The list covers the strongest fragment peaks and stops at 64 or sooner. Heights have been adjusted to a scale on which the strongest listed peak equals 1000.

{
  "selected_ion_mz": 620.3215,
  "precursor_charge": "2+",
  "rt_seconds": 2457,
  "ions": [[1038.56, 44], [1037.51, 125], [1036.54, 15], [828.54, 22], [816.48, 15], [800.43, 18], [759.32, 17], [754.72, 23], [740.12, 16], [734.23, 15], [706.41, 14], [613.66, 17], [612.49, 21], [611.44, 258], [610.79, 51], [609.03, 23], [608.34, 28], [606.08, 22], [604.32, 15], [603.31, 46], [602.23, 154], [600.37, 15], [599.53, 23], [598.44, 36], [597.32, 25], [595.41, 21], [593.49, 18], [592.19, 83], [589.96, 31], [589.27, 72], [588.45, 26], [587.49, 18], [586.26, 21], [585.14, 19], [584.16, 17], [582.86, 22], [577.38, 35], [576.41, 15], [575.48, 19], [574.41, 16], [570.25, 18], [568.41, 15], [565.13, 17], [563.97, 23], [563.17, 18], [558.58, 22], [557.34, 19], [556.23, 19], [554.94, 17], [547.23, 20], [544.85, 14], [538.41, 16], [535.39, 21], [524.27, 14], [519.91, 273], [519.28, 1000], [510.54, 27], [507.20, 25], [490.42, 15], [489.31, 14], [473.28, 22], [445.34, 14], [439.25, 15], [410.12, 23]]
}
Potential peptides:
1. TTPSFNQLFGK (confidence 0.99)
Modified residues: none
Calculated mass: 1238.6295 Da
Cleavages seen: 2 of 10
Neutral mass: 1238.628 Da
Stretches of unproven order: P3-N6, Q7-K11
Annotated peaks:
519.28 y9++
592.19 y5
611.44 precursor-H2O++
1037.51 y9
1038.56 y9 13C

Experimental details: Recorded for this sample: run type: standard; material: synthetic tryptic peptide pool. Note that the data were acquired on Orbitrap Fusion ETD with CID fragmentation. Fragments were measured at unit resolution, so match them within 0.5 m/z. Origin: chemical peptide synthesis.